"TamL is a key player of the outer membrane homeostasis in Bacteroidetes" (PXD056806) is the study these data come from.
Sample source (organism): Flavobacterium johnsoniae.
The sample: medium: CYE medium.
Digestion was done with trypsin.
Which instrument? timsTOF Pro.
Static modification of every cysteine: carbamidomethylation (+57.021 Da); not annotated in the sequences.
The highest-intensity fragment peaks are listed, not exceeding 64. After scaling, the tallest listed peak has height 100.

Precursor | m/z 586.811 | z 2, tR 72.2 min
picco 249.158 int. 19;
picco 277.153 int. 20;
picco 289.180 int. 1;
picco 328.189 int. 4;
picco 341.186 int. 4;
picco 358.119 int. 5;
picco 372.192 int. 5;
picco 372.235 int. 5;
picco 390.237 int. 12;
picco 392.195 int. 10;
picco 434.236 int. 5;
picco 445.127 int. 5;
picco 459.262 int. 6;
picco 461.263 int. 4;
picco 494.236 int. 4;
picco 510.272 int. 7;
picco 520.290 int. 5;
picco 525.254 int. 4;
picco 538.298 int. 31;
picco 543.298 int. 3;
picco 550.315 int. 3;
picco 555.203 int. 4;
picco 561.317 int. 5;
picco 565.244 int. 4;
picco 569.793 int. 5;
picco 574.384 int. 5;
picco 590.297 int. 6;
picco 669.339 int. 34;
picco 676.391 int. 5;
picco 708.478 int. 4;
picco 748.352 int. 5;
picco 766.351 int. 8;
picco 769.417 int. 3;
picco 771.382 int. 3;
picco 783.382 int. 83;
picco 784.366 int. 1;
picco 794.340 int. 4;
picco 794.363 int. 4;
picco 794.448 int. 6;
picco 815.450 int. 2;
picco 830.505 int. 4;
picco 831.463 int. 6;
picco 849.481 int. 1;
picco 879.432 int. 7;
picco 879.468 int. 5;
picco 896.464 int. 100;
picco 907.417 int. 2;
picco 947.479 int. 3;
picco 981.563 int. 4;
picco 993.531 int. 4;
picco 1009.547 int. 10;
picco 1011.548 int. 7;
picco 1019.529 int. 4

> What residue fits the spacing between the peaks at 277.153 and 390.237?
The gap comes to 113.084. The residue that fits is leucine or isoleucine (L/I), residue mass 113.084.

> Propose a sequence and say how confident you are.
YLLNMSYLR (almost certain)

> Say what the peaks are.
896.46 is y7, 783.38 is y6, 669.34 is y5, 538.30 is y4, 277.15 is b2, 249.16 is a2, 390.24 is b3, 1009.55 is y8, 392.20 is y6++, 766.35 is y6-NH3, 879.43 is y7-NH3, 434.24 is y3-NH3, 520.29 is y4-H2O

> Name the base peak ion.
The ion y7 accounts for m/z 896.464: the last 7 residues (LNMSYLR), charge 1+.

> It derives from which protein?
SusC-like TonB-dependent receptor (Fjoh_4814, A5FAF5), residues 1016 to 1024.